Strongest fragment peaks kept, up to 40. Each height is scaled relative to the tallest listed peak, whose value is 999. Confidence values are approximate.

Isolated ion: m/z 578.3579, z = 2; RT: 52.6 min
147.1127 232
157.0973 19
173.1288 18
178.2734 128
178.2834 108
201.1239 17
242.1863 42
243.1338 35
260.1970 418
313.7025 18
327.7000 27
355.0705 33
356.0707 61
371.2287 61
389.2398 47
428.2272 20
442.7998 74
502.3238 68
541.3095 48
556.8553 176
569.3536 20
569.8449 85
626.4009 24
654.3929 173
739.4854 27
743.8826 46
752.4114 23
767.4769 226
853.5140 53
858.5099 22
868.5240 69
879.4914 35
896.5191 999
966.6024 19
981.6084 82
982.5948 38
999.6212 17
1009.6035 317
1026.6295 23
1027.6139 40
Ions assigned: 147.1127 = y1 +K; 260.1970 = y2 +L; 389.2398 = y3 +E; 502.3238 = y4 +L; 442.7998 = y7^2 +RLI; 999.6212 = y8 +D; 157.0973 = b1 +(+43.01)-I; 428.2272 = b3 +DR; 541.3095 = b4 +L; 654.3929 = b5 +I; 327.7000 = b5^2; 767.4769 = b6 +L; 896.5191 = b7 +E; 1009.6035 = b8 +L; 242.1863 = y2-H2O; 371.2287 = y3-H2O; 981.6084 = y8-H2O; 982.5948 = y8-NH3; 879.4914 = b7-NH3; 626.4009 = a5; 739.4854 = a6; 868.5240 = a7; 569.3536 = precursor-H2O^2; 569.8449 = precursor-NH3^2; 243.1338 = internal LE
Putative peptide: (+43.01)-IDRLILELK
Confidence in the match: 0.85
Alternative assignments: nothing close
Modified residues: carbamylation on the N-terminus
Share of listed intensity explained: 80%
Bonds covered: 8 of 8
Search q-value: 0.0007
Precursor neutral mass: 1154.701 Da

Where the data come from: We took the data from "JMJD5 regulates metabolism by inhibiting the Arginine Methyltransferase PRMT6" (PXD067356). Species listed for the study: Homo sapiens and Mus musculus. The peptides come from proteins digested with trypsin. Instrument: Orbitrap Fusion Lumos; fragmentation: HCD.